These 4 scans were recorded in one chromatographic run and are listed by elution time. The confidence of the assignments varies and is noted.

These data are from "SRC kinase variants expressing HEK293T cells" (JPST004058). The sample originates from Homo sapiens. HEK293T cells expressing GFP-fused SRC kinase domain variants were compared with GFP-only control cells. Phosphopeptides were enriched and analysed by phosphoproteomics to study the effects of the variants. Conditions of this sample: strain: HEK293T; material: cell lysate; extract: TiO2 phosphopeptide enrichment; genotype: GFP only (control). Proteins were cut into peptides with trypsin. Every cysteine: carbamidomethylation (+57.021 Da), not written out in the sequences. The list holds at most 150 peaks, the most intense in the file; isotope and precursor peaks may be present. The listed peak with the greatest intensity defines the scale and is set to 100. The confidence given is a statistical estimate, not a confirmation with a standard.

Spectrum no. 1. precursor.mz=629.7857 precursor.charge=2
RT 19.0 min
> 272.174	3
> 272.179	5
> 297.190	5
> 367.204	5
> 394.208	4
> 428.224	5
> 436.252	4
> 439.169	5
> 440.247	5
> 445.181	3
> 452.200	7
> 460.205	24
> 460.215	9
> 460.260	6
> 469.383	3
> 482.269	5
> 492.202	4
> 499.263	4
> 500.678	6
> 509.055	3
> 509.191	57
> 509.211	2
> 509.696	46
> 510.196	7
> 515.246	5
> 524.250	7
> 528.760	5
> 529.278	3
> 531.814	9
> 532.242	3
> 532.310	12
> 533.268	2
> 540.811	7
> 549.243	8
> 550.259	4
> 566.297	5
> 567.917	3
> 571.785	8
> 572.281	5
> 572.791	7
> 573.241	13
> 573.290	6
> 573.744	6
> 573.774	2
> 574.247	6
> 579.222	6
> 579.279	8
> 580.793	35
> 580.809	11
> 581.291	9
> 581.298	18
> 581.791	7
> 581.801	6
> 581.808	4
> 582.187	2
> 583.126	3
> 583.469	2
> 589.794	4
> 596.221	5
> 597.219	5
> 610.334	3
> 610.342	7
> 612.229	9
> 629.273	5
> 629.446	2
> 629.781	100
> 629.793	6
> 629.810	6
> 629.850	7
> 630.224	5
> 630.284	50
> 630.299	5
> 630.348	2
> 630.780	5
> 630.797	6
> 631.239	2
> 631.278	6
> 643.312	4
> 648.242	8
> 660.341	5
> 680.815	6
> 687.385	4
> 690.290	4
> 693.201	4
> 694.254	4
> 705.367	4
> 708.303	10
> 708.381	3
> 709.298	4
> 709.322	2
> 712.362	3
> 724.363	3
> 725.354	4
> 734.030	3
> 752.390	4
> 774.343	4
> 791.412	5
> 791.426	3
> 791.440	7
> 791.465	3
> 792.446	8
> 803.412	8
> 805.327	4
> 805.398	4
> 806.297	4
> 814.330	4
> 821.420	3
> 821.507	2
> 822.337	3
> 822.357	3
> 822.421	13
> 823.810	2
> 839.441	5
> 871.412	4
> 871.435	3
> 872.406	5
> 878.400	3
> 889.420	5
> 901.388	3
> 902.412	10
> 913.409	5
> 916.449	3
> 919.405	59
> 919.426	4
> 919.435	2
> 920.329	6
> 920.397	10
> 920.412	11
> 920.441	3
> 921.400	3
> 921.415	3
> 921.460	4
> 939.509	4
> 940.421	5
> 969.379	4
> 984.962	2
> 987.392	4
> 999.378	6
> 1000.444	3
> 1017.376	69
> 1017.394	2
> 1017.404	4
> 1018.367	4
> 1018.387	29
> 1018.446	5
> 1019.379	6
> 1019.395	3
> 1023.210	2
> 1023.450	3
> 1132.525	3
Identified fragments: y2 +PR (272.174); y3 +S[Phospho] (439.169); y5 +S[Phospho]S (693.201); y6 +L (806.297); y7 +N (920.329); y8 +P (1017.376); y8(2+) (509.191); y9(2+) +K (573.241); b8 (987.392); y4-98 (428.224); y6-98 (708.303); y7-98 (822.357); y8-98 (919.405); y8-18 (999.378); y8-98(2+) (460.205); y8-17(2+) (500.678); y9-98(2+) (524.250); b4-17 (436.252); b8-98 (889.420); b8-18 (969.379); prec-98(2+) (580.793); prec(2+) (629.781); y8(2+) 13C (509.696); y8(2+) 13C2 (510.196); y9(2+) 13C (573.744); y9(2+) 13C2 (574.247); prec-98(2+) 13C (581.291); prec-98(2+) 13C (581.298); prec-98(2+) 13C2 (581.791); prec-98(2+) 13C2 (581.801)
Putative peptide: IKPNLS[Phospho]SS[Phospho]PR (0.70) / IKPNLSS[Phospho]S[Phospho]PR (0.20) / IKPNLS[Phospho]S[Phospho]SPR (0.05)
Too few site-determining ions to place the modification firmly.

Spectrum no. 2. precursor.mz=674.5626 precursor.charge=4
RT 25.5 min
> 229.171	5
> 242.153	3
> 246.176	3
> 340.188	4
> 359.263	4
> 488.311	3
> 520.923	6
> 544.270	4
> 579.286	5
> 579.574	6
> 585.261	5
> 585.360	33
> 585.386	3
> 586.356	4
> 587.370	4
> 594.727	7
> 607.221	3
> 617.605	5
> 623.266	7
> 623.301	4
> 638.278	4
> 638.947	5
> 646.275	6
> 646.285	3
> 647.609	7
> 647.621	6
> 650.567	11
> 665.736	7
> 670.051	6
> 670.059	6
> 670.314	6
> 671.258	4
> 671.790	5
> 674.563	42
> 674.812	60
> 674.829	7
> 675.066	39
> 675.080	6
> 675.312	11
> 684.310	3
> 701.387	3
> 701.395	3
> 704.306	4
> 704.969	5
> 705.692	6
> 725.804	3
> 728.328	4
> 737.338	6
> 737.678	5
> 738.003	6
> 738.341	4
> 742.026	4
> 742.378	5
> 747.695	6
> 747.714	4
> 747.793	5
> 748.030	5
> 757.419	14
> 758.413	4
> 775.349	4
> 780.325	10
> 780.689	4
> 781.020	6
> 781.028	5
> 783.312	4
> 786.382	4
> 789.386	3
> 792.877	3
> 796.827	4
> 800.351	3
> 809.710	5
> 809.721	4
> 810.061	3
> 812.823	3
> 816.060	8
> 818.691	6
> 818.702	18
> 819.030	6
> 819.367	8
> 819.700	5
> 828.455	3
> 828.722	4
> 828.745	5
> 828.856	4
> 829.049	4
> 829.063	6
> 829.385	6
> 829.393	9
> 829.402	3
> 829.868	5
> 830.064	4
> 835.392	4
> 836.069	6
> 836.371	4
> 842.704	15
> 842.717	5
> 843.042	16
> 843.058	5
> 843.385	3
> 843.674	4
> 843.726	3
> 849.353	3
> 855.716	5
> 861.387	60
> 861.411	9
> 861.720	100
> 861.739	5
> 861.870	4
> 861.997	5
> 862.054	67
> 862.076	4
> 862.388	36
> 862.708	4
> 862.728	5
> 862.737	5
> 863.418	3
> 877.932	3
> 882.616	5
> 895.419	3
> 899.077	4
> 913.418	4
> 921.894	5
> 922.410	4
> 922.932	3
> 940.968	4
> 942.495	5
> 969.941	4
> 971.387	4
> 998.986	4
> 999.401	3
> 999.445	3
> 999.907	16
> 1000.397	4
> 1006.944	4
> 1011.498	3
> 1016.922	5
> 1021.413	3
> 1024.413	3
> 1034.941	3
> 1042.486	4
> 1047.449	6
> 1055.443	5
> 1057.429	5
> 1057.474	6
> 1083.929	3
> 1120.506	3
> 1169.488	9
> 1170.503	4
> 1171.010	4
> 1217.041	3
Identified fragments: y2 +VK (246.176); y3 +I (359.263); y4 +E (488.311); y5 +P (585.360); y7 +GD (757.419); y8 +A (828.455); y9 +N (942.495); y16(3+) (579.286); y22(3+) (818.702); y24(3+) +GA (861.387); b3 +LGA (242.153); b14(2+) (737.338); b16(3+) +LS[Phospho] (585.261); b17(3+) +N (623.266); b20(3+) +AGD (704.306); y10-98 (1011.498); b10-18 (999.401); b14-18(2+) (728.328); b20-98(2+) (1006.944); b20-17(2+) (1047.449); b23-17(2+) (1217.041); prec-18(4+) (670.059); prec-17(4+) (670.314); prec(4+) (674.563); prec(3+) (899.077); int. PEI (340.188); prec(4+) 13C (674.812); prec(4+) 13C2 (675.066); prec(4+) 13C3 (675.312); y22(3+) 13C (819.030); y22(3+) 13C2 (819.367); y22(3+) 13C3 (819.700); y24(3+) 13C (861.720)
Putative peptide: LGADESEEEGRRGSLS[Phospho]NAGDPEIVK (0.45) / LGADES[Phospho]EEEGRRGSLSNAGDPEIVK (0.35) / LGADESEEEGRRGS[Phospho]LSNAGDPEIVK (0.20)
Too few site-determining ions to place the modification firmly.

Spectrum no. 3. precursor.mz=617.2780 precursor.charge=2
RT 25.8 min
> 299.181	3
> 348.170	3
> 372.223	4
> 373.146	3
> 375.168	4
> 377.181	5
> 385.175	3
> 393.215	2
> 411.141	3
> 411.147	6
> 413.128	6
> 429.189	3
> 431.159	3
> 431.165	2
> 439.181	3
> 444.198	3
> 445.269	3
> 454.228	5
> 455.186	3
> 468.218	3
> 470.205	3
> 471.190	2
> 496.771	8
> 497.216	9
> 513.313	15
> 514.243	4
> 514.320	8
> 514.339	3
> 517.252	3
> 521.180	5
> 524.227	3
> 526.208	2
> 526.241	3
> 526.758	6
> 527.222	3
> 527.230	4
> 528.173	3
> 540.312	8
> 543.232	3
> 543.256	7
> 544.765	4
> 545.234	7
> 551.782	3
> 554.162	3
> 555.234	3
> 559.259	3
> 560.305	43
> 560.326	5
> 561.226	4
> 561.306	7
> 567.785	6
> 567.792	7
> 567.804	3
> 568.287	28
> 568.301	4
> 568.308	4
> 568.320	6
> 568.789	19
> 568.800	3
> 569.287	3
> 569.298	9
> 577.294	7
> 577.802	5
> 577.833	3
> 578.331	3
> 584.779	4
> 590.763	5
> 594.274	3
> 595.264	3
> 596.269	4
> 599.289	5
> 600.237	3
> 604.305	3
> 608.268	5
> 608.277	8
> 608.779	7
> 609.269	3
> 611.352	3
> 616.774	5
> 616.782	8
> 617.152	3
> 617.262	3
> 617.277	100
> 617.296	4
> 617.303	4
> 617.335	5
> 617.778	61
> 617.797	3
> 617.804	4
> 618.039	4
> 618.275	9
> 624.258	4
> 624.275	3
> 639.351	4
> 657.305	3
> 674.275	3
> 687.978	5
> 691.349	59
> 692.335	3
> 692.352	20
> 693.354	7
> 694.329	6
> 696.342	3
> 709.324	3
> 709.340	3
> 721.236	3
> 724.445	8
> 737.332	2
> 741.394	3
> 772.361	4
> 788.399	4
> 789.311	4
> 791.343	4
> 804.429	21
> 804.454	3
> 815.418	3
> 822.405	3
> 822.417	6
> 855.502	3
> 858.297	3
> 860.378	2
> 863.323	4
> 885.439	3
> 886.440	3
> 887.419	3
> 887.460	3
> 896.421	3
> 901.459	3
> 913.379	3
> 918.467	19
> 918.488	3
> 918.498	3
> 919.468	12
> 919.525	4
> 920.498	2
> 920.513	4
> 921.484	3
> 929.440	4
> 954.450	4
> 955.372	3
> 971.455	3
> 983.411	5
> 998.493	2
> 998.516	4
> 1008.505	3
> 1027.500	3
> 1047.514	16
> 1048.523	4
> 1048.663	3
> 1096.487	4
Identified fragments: y4 (513.313); y6 +GS[Phospho] (737.332); y9 +LDM (1096.487); b4 (497.216); b6 +GS[Phospho] (721.236); y6-98 (639.351); b3-18 (348.170); prec-98(2+) (568.287); prec-18(2+) (608.268); prec(2+) (617.277); y4 13C (514.320)
Putative peptide: HLDMGS[Phospho]PQLR (0.90)
PTMs: phosphorylation on S6
Molecular formula: C48H81N16O18PS
Calculated mass: 1232.5373 Da
Matched intensity: 19%
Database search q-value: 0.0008
Order not fixed by the main ion series: L2-M4, G5-S6, P7-R10
Likely co-fragmented peptide: GEENLMDAQVK (2+, m/z 617.29): y5 (560.305); b7 (789.311); y7 (804.429); y8 (918.467); y9 (1047.514)

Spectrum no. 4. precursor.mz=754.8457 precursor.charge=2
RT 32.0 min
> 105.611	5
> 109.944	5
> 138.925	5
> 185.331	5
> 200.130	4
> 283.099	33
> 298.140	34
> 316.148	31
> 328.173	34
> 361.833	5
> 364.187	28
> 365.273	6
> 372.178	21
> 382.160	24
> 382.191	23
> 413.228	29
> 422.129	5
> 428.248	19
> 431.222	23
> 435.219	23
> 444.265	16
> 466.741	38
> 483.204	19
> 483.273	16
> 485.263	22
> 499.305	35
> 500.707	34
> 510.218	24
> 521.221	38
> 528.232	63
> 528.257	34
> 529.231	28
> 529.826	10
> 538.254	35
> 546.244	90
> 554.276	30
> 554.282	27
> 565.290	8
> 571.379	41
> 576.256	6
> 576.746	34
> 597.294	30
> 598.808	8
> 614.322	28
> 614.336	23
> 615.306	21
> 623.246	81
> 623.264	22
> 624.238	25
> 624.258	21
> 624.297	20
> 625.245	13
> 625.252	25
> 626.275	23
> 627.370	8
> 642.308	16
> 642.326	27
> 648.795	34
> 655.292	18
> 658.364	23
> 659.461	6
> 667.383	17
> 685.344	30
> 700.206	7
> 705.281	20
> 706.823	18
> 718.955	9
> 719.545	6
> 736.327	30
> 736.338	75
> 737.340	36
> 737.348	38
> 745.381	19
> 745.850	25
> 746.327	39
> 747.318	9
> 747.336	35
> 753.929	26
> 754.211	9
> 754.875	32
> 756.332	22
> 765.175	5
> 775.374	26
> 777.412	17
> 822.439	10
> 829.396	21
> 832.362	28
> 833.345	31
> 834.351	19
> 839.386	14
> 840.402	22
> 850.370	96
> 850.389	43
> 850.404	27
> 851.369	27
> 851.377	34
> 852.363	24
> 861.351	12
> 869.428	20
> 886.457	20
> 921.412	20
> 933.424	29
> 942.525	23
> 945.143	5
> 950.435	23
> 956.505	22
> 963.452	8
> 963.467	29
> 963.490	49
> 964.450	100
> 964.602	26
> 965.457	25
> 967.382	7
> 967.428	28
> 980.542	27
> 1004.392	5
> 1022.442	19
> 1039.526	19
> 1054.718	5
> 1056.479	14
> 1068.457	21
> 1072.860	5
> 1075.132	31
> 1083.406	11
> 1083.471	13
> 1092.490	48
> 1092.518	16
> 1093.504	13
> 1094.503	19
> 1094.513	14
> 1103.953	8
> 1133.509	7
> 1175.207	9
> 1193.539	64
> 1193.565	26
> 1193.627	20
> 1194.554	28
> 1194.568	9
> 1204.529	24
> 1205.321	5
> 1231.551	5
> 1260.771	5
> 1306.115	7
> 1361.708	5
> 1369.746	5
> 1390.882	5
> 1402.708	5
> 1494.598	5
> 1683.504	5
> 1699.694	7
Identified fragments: y5 (623.246); y6 +L (736.327); y7 +N (850.370); y8 +I (963.452); y9 +E (1092.490); y10 +T (1193.539); b3 +DSL (316.148); b5 +TE (546.244); b8 +INL (886.457); y7-18 (832.362); y7-17 (833.345); b3-18 (298.140); b5-18 (528.232); b8-17 (869.428); prec-18(2+) (745.850); prec-17(2+) (746.327); int. INLS (428.248); b5-18 13C (529.231); y7-17 13C (834.351); y7 13C (851.369)
Putative peptide: DSLTEINLSDCNK (0.99)
PTMs: only the fixed ones
Molecular formula: C60H101N17O26S
Calculated mass: 1507.6824 Da
Matched intensity: 24%
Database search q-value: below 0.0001
Order not fixed by the main ion series: D1-L3, S9-K13